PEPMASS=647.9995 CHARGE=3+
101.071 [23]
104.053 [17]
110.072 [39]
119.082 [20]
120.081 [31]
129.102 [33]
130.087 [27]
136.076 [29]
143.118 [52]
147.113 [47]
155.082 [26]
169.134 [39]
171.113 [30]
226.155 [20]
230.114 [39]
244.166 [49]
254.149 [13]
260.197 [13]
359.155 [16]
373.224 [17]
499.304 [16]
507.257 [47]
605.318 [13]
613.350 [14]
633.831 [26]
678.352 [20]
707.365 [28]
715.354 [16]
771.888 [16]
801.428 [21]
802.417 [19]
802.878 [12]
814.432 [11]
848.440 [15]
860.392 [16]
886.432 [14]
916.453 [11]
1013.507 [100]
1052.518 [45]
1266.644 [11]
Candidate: AVTQEFGPVPDTARYYK [confident]
Calculated monoisotopic mass: 1940.9632 Da
Precursor mass error: +6.9 ppm
Bonds covered: 9 of 16
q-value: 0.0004
From protein: Aconitate hydratase, mitochondrial (Aco2, Q99KI0)
Position in protein: 635-651
Taxon: Mus musculus
Stretches of unproven order: A1-V2, T3-Q4, P8-V9, T12-Y16
Peak identities: Q immonium = 101.071, F immonium = 120.081, y1-H2O = 129.102, y1-NH3 = 130.087, Y immonium = 136.076, a2 = 143.118, y1 = 147.113, GP internal = 155.082, b2 = 171.113, TQ internal = 230.114, a3 = 244.166, b3-H2O = 254.149, TQE internal = 359.155, y8 2+ = 507.257, y10 2+ = 605.318, y11 2+ = 633.831, y12 2+ = 707.365, y13 2+ = 771.888, y6 = 801.428, y15 2+ = 886.432, y7 = 916.453, y8 = 1013.507, y11 = 1266.644

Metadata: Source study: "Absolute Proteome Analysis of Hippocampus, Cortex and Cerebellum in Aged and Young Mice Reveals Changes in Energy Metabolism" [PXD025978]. The sample under study is from Mus musculus. Recorded for this sample: strain: C57BL/10J; extract: SDS lysate, MED FASP LysC and trypsin digest. Proteolysis was carried out with trypsin. The measurements used Q Exactive HF as the mass spectrometer and HCD for fragmentation.